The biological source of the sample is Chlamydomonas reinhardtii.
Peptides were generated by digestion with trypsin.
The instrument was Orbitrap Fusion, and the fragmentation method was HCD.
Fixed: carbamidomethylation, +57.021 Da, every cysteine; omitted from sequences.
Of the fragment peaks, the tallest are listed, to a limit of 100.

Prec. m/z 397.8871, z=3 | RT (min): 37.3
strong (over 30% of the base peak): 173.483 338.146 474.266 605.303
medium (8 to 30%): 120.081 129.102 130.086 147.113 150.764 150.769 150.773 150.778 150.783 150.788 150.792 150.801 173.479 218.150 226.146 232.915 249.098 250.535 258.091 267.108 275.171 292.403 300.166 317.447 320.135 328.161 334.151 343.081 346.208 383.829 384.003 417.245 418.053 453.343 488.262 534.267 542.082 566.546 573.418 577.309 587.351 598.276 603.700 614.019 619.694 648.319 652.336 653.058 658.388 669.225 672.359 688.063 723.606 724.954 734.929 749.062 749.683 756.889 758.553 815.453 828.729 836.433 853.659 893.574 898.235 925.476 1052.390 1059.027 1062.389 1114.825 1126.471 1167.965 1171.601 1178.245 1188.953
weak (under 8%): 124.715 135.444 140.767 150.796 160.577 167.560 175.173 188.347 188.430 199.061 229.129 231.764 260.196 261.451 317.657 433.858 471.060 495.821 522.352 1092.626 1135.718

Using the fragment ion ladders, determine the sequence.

Neutral precursor mass: 1190.639 Da, from m/z 397.8871 at charge 3+.

From the C-terminus, the y series, with water plus one proton (19.018) as its origin:
y1 147.113: +128.095 = K
y2 218.150: +71.037 = A
y3 275.171: +57.021 = G
y4 346.208: +71.037 = A
y5 417.245: +71.037 = A
y6 474.266: +57.021 = G
y7 587.351: +113.085 = L/I
y8 658.388: +71.037 = A
Step from the last y ion to MH+: 533.26 = an open gap

b series, read from the N-terminus, beginning at a proton (1.007):
b2 267.108: +266.101 = maybe E + H; order not shown
b3 338.146: +71.038 = A
b5 534.267: +196.121 = maybe P + V; order not shown
b6 605.303: +71.036 = A

Reading, N- to C-terminus: [gap 266.101]A[gap 196.121]ALGAAGAK (unresolved stretches are given as masses). Each L may be isoleucine.

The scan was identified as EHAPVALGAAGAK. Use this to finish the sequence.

266.101: EH, 266.102 by calculation
196.121: PV, 196.121 by calculation
The peptide's calculated mass is 1190.641 Da.

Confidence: confident, 99%
Peak labels:
mz,ion
129.102,y1-H2O
130.086,y1-NH3
147.113,y1
218.150,y2
249.098,b2-H2O
267.108,b2
275.171,y3
320.135,b3-H2O
338.146,b3
346.208,y4
417.245,y5
474.266,y6
534.267,b5
577.309,a6
587.351,y7
605.303,b6
658.388,y8